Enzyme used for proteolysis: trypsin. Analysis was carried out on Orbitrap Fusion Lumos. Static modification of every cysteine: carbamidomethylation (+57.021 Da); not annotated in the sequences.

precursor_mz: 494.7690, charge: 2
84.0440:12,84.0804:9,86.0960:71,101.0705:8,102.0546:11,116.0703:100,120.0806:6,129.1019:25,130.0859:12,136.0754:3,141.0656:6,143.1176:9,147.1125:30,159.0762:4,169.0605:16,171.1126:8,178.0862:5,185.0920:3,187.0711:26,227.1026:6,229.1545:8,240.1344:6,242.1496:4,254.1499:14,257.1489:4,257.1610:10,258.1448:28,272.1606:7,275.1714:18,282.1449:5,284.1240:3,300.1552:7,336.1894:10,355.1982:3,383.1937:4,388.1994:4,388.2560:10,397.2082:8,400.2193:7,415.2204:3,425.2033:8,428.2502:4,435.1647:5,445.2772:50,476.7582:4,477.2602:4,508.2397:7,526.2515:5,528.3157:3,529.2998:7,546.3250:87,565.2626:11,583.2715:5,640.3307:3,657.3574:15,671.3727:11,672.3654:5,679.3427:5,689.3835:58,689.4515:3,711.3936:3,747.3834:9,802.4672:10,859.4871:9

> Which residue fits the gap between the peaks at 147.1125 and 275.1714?
Between the peaks lies a gap of 128.0589, matching glutamine (Q), for which the residue mass is 128.0586.

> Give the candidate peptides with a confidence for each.
* EGLE[Methyl]TGLQK: probable

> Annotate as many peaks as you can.
m/z 147.1125: y1
m/z 275.1714: y2
m/z 388.2560: y3
m/z 445.2772: y4
m/z 546.3250: y5
m/z 689.3835: y6
m/z 802.4672: y7
m/z 859.4871: y8
m/z 187.0711: b2
m/z 300.1552: b3
m/z 129.1019: y1-H2O
m/z 130.0859: y1-NH3
m/z 257.1610: y2-H2O
m/z 258.1448: y2-NH3
m/z 428.2502: y4-NH3
m/z 528.3157: y5-H2O
m/z 529.2998: y5-NH3
m/z 671.3727: y6-H2O
m/z 336.1894: y6-H2O++
m/z 169.0605: b2-H2O
m/z 282.1449: b3-H2O
m/z 425.2033: b4-H2O
m/z 526.2515: b5-H2O
m/z 583.2715: b6-H2O
m/z 102.0546: a1
m/z 159.0762: a2
m/z 272.1606: a3
m/z 143.1176: internal GL-CO
m/z 171.1126: internal GL
m/z 229.1545: internal LE[Methyl]-CO
m/z 242.1496: internal LQ
m/z 257.1489: internal LE[Methyl]
m/z 400.2193: internal TGLQ
m/z 415.2204: internal GLE[Methyl]T
m/z 84.0440: immonium E-H2O
m/z 84.0804: immonium K-NH3
m/z 86.0960: immonium L/I
m/z 101.0705: immonium Q

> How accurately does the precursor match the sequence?
Theory gives m/z 494.7691; the error is then -0.2 ppm.

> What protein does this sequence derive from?
succinate dehydrogenase (sdhA, A0A0S3UKA6), residues 541 to 549.

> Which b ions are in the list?
b2 and b3.